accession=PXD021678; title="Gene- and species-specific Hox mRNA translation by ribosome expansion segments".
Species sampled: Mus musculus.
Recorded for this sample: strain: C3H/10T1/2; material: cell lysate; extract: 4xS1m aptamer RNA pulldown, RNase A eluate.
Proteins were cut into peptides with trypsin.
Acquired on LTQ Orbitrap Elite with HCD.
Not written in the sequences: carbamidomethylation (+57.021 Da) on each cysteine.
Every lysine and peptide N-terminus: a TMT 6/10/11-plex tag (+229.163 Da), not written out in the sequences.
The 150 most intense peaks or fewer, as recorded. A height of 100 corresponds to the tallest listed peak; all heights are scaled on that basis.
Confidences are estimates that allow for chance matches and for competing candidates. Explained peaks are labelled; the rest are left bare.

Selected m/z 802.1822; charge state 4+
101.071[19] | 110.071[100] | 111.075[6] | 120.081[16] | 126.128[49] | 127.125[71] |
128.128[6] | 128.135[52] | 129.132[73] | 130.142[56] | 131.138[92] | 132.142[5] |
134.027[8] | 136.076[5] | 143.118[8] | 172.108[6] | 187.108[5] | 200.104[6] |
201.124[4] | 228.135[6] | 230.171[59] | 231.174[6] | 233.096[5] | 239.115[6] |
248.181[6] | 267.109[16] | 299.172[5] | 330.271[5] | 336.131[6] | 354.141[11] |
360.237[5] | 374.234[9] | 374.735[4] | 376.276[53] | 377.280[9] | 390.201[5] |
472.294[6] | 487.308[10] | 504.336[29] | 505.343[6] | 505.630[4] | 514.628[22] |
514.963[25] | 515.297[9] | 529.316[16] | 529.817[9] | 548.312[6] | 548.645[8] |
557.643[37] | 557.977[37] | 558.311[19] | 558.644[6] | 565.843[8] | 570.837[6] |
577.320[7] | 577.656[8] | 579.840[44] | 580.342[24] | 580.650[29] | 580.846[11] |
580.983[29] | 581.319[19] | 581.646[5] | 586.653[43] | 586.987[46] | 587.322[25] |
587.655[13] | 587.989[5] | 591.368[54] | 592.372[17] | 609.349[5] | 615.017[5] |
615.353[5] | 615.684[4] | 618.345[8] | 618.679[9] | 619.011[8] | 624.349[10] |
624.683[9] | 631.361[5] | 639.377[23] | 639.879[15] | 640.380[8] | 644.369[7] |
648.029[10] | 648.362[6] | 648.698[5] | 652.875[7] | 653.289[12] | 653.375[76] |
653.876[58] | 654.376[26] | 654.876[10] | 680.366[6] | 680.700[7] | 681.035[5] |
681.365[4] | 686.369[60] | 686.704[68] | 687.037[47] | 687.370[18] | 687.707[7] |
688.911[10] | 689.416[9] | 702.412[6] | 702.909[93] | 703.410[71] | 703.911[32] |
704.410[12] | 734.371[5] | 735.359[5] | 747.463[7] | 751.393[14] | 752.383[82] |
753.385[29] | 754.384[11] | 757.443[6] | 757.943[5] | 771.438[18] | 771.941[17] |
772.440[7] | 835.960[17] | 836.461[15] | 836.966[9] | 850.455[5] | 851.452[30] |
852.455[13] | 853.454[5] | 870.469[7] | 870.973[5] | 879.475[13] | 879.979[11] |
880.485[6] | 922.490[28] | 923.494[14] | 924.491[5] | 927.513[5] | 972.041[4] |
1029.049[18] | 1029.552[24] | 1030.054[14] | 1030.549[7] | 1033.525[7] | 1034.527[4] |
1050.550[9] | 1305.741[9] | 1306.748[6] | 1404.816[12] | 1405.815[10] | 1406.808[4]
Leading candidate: no peptide assigned